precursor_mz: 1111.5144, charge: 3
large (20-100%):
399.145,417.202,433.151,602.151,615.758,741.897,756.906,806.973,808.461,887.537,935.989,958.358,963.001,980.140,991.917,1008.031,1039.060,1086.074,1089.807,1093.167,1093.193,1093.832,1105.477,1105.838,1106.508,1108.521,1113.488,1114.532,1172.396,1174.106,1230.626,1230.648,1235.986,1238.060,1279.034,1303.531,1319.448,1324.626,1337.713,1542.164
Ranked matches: {"ESESC[+47.9847]DC[+71.0371]LQGFQLTHSLGGGTGSGMGTLLISK": 0.35}
Neutral mass: 3331.521 Da
Peaks accounted for:
  433.151 b4
  1008.031 y21++
  1105.838 p-NH3+++
  1174.106 y24++
  1230.648 y25++

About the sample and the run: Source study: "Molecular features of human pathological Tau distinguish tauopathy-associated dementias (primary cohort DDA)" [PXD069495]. Organism: Homo sapiens. Conditions of this sample: material: cerebral cortex; clinical group: chronic traumatic encephalopathy; extract: sarkosyl-insoluble fraction. The proteins underwent trypsin digestion. The measurements were made on timsTOF Pro.